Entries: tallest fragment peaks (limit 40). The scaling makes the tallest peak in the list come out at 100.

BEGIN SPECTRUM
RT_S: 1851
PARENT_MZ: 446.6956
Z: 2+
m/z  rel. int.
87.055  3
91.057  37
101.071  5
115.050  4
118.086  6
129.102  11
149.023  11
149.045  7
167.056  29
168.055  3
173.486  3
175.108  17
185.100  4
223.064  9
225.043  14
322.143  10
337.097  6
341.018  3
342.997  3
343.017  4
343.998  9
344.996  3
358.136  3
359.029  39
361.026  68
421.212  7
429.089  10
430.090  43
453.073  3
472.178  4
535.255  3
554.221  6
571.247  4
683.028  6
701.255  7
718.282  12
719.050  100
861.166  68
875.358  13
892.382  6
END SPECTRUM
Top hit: GGQDNVM(ox)GV (strong, 90%)
Calculated mass: 891.3756 Da; Matched intensity: 16%; Cleavages seen: 6 of 8; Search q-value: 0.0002; Protein: Cell division cycle 7-related protein kinase (CDC7, O00311); Residues: 112-120
Fragment assignments:
  175.108 y2
  718.282 b7
  322.143 y3
  421.212 y4
  701.255 b7-NH3
  892.382 precursor
  118.086 y1
  554.221 b6-NH3
  101.071 Imm-Q
  472.178 b5
  571.247 b6
  115.050 b2
  535.255 y5
  87.055 a2
  358.136 b4

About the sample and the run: Sampled organism(s): Homo sapiens. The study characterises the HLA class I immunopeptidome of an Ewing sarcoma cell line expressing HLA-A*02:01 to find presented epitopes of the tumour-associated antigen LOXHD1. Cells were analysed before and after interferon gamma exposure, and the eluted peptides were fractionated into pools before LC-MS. No enzymatic digestion preceded the measurement of these peptides. Measured on Orbitrap Fusion.